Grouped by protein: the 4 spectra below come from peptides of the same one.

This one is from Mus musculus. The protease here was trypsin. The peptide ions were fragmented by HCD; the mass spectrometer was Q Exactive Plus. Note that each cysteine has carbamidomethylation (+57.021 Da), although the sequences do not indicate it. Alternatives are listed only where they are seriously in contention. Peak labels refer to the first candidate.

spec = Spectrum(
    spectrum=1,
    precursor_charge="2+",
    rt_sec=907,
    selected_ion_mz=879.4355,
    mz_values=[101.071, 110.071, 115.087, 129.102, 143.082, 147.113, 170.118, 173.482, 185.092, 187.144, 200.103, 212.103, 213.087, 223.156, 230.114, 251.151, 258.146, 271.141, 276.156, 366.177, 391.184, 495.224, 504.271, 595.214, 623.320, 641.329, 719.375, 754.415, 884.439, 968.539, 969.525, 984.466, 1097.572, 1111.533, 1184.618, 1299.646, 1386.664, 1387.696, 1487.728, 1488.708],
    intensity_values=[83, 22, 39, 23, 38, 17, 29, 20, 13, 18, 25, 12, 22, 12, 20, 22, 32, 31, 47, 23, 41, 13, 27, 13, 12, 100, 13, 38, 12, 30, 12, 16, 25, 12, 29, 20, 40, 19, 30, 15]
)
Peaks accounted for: 101.071 is imm. Q; 110.071 is imm. H; 115.087 is a2; 129.102 is y1-H2O; 143.082 is b2; 147.113 is y1; 200.103 is internal AQ; 212.103 is internal QT-H2O; 223.156 is internal IH-CO; 230.114 is internal QT; 251.151 is internal IH; 258.146 is y2-H2O; 271.141 is b3; 276.156 is y2; 366.177 is internal HLD; 391.184 is y3; 495.224 is internal HLDE; 504.271 is y4; 623.320 is y5-H2O; 641.329 is y5; 754.415 is y6; 968.539 is y7; 1184.618 is y9; 1299.646 is y10; 1487.728 is y12
Potential peptides: {"AAQTSDSEK[+86.0368]IHLDEK": "highly likely"}

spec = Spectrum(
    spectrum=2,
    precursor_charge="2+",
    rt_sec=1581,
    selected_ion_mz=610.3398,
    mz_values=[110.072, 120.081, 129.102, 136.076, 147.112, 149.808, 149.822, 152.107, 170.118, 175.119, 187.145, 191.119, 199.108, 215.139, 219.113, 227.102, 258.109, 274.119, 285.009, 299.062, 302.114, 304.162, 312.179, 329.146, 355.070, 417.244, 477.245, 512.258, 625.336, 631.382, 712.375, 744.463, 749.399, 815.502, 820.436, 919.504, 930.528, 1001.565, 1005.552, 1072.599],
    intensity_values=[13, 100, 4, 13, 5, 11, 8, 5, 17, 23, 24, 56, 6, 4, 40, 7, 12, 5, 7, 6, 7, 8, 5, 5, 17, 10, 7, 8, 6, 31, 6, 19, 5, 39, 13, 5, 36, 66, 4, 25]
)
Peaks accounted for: 120.081 is imm. F; 175.119 is y1; 191.119 is a2; 219.113 is b2; 258.109 is internal AAD; 304.162 is y2; 329.146 is internal AADA; 417.244 is y3; 631.382 is y4; 744.463 is y5; 815.502 is y6; 930.528 is y7; 1001.565 is y8; 1072.599 is y9
Potential peptides: {"FAADAIK[+86.0368]LER": "highly likely"}

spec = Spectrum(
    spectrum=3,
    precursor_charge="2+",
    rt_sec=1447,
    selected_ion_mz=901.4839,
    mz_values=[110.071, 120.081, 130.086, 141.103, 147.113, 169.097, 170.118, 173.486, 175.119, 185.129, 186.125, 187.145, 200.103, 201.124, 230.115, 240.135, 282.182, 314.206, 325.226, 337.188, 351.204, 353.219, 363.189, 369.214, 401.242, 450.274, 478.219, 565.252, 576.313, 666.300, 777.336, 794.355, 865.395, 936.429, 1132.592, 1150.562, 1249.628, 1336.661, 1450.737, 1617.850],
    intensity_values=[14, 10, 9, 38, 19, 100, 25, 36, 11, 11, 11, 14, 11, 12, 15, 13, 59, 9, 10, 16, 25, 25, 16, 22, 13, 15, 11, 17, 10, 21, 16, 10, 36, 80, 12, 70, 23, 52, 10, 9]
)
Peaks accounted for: 130.086 is y1-NH3; 141.103 is internal AP-CO; 147.113 is y1; 169.097 is internal AP; 185.129 is b2; 200.103 is internal AQ; 201.124 is internal LS; 230.115 is internal QT; 240.135 is internal APA; 282.182 is b3; 314.206 is internal VK[+86.0368]; 325.226 is a4; 353.219 is b4; 363.189 is y3; 369.214 is internal PALS; 401.242 is internal SVK[+86.0368]; 478.219 is y4; 565.252 is y5; 666.300 is y6; 777.336 is y7-NH3; 794.355 is y7; 865.395 is y8; 936.429 is y9; 1150.562 is y10; 1249.628 is y11; 1336.661 is y12; 1617.850 is y15
Potential peptides: {"LAPALSVK[+86.0368]AAQTSDSEK": "highly likely"}

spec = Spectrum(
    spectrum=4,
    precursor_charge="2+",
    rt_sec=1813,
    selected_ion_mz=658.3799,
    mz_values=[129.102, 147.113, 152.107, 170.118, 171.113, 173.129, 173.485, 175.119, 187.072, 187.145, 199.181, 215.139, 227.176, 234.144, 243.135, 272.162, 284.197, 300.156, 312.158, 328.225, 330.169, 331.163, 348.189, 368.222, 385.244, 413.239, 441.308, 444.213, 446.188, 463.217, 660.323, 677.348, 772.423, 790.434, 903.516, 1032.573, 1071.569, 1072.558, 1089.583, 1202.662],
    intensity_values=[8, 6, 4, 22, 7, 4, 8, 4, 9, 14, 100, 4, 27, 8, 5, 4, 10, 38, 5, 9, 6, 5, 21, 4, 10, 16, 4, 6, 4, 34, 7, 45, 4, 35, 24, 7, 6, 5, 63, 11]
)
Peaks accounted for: 129.102 is y1-H2O; 147.113 is y1; 171.113 is internal LG; 187.072 is internal GE; 199.181 is a2; 215.139 is internal EL-CO; 227.176 is b2; 234.144 is y2; 243.135 is internal EL; 284.197 is b3; 300.156 is internal LGE; 328.225 is internal LK[+86.0368]; 330.169 is y5-H2O^2+; 331.163 is y3-NH3; 348.189 is y3; 385.244 is a4; 413.239 is b4; 441.308 is internal LLK[+86.0368]; 444.213 is internal K[+86.0368]DN; 446.188 is y4-NH3; 463.217 is y4; 660.323 is y5-NH3; 677.348 is y5; 772.423 is y6-H2O; 790.434 is y6; 903.516 is y7; 1032.573 is y8; 1071.569 is y9-H2O; 1072.558 is y9-NH3; 1089.583 is y9; 1202.662 is y10
Potential peptides: {"LLGELLK[+86.0368]DNSK": "highly likely"}

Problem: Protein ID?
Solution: Transaldolase (Taldo1, Q93092).

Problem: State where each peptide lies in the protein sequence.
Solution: LLGELLKDNSK (259-269), LAPALSVKAAQTSDSEK (270-286), AAQTSDSEKIHLDEK (278-292), FAADAIKLER (315-324).

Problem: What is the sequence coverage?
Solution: Sequence coverage: 44/337 residues, 13%.